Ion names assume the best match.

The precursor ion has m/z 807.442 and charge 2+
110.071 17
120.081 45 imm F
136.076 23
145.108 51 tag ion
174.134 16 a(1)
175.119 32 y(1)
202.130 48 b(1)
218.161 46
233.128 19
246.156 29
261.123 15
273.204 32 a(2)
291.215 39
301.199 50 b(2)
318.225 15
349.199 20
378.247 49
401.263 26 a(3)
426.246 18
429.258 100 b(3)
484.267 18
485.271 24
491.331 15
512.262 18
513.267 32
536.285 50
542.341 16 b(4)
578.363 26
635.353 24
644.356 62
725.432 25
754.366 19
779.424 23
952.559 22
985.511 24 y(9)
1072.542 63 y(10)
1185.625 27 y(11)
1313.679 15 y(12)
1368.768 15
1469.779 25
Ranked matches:
* [iTRAQ4plex]-GVQISGLGTFTFSR [90%]
PTMs: an iTRAQ 4-plex tag on the N-terminus | Chemical formula: C70[13C]3H116N19[15N]O21 | Monoisotopic mass: 1612.8695 Da | Matched intensity: 44% | Bonds covered: 6 of 13 | From protein: Coiled-coil domain-containing protein 81 (Ccdc81, Q9D5W4) | Protein positions: 48-61

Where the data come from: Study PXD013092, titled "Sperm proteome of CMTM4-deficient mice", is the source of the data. Sample origin: Mus musculus. The sample: material: sperm; itraq mix: Cmtm4 knockout and wild type. Proteolytic enzyme: trypsin. Source instrument: Q Exactive.